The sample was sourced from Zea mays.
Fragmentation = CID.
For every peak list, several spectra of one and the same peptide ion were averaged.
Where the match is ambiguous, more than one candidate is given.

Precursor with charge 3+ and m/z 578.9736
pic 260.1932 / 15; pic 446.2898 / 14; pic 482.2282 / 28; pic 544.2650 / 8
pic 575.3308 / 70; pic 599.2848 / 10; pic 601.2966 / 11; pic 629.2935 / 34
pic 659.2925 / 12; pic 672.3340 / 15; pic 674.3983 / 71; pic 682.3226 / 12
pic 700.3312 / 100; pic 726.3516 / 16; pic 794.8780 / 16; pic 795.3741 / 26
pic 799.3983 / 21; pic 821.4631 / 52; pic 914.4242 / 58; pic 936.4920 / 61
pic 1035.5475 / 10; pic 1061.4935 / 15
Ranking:
1. TSGHVFAVDFVESVIK, very strong
Modified residues: none | Chemical formula: C80H123N19O24 | Matched intensity: 87% | Protein: Phosphoethanolamine N-methyltransferase 1 (PEAMT1, A0A1D6NER6) | Residues: 85-100 | Species: Zea mays | Order not shown by the fragments: T1-V5, S13-V14, I15-K16
Interpreted peaks:
260.1932: y2
446.2898: y4
482.2282: b5
575.3308: y5
601.2966: a6
629.2935: b6
672.3340: a7
674.3983: y6
682.3226: b7-H2O
700.3312: b7
799.3983: b8
821.4631: y7
914.4242: b9
936.4920: y8
1035.5475: y9
1061.4935: b10